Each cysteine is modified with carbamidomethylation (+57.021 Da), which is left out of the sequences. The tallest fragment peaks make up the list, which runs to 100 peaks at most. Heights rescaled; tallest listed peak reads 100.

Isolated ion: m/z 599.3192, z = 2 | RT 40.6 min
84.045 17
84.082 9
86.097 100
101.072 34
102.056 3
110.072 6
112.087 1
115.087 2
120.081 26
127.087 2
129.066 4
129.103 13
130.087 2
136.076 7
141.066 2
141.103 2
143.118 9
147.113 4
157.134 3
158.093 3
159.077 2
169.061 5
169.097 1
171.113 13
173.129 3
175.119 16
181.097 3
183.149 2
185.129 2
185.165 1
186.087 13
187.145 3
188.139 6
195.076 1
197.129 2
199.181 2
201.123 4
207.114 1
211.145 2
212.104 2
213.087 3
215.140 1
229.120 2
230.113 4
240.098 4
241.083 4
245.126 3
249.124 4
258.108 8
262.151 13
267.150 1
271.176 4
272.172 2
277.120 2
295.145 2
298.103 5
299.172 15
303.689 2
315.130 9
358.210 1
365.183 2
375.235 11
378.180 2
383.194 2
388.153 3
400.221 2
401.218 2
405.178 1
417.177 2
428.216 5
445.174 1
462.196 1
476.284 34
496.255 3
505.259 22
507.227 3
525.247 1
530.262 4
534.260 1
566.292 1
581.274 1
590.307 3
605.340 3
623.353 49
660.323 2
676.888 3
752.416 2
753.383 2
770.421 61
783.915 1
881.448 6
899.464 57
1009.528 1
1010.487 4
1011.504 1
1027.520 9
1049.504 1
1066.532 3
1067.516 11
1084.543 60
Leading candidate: IGQEFFTISR
Match confidence: 99%
Mods: none
Chemical formula: C55H84N14O16
Calculated mass: 1196.6190 Da
Intensity explained: 82%
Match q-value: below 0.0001
Observed mass: 1196.624 Da
Residues whose order the peaks leave open: none
Annotation: 86.097 is immonium L/I | 770.421 is y6 | 1084.543 is y9 | 899.464 is y7 | 623.353 is y5 | 101.072 is immonium Q | 476.284 is y4 | 120.081 is immonium F | 505.259 is y8-H2O^2 | 84.045 is immonium E-H2O | 175.119 is y1 | 299.172 is b3 | 186.087 is int(GQ) | 171.113 is b2 | 262.151 is y2 | 375.235 is y3 | 1067.516 is y9-NH3 | 315.130 is int(GQE) | 1027.520 is y8 | 143.118 is a2 | 258.108 is int(QE) | 881.448 is y7-H2O | 428.216 is b4 | 240.098 is int(QE-H2O) | 201.123 is int(IS) | 271.176 is a3 | 249.124 is int(FT) | 1010.487 is y8-NH3 | 230.113 is int(QE-CO) | 102.056 is immonium E | 158.093 is y1-NH3 | 245.126 is y2-NH3 | 187.145 is int(TI-CO) | 1066.532 is y9-H2O | 173.129 is int(IS-CO) | 605.340 is y5-H2O | 590.307 is precursor-H2O^2 | 400.221 is a4 | 277.120 is int(EF) | 197.129 is int(TI-H2O) | 752.416 is y6-H2O | 295.145 is int(FF) | 215.140 is int(TI) | 112.087 is immonium R-NH3 | 358.210 is y3-NH3 | 267.150 is int(FF-CO) | 534.260 is y9-NH3^2 | 462.196 is int(GQEF) | 405.178 is int(QEF)

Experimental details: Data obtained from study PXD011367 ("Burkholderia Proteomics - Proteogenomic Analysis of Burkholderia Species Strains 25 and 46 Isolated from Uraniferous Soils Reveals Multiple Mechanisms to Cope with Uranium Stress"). Organism(s): Burkholderia sp. H5.7(2011). Recorded for this sample: strain: SRS-46; genome: SAMN08567954; material: cells; treatment: untreated (no uranium); dose: 0 µM uranium; time: 1 day; medium: 4 M medium with 0.04% yeast extract. The digesting enzyme was trypsin. Tandem mass spectra were obtained on Q Exactive.